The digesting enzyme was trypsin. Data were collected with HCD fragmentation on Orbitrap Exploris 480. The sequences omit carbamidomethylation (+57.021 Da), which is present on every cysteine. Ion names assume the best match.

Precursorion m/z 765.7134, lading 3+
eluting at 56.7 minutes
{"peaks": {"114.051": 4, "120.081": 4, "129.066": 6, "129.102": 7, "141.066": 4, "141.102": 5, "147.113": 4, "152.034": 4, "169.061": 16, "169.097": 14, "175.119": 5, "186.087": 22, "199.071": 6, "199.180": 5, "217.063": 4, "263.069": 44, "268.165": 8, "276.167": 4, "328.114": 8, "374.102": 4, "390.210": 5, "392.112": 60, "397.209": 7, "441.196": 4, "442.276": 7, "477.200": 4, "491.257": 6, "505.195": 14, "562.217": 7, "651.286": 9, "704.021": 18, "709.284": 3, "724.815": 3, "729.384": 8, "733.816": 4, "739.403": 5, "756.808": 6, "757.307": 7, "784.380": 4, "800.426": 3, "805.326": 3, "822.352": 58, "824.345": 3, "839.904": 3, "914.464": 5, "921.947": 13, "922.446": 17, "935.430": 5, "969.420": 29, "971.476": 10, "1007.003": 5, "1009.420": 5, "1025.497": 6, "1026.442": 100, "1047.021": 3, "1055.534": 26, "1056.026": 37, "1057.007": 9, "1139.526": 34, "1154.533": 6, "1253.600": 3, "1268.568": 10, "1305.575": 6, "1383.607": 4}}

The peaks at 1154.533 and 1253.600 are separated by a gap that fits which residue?
Between the peaks lies a gap of 99.067, matching valine (V), for which the residue mass is 99.068.

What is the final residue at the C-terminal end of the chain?
K, that is, lysine.

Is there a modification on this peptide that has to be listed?
No, there is none to report.

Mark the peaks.
y1 147.113, y3 397.209, y6 739.403, y9 1025.497, y10 1154.533, y11 1253.600, y14^2 784.380, y16^2 921.947, y17^2 971.476, y18^2 1007.003, y19^2 1055.534, y19^3 704.021, b2 186.087, y1-H2O 129.102, y15-NH3^2 839.904, y19-NH3^2 1047.021, b2-NH3 169.061, immonium F 120.081, y16^2 M+1 922.446

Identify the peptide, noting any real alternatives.
GQPAVFQGEKVEGNDQTISYK
Reliability: almost certain
Probably co-isolated: M(ox)DELGFGNCTNTR [z=2] - y1 175.119, b2 263.069, y2 276.167, y3 390.210, b3 392.112, y4 491.257, b4 505.195, b5 562.217, y5 651.286, b6 709.284, y7 822.352, y8 969.420, y9 1026.442, y10 1139.526, y11 1268.568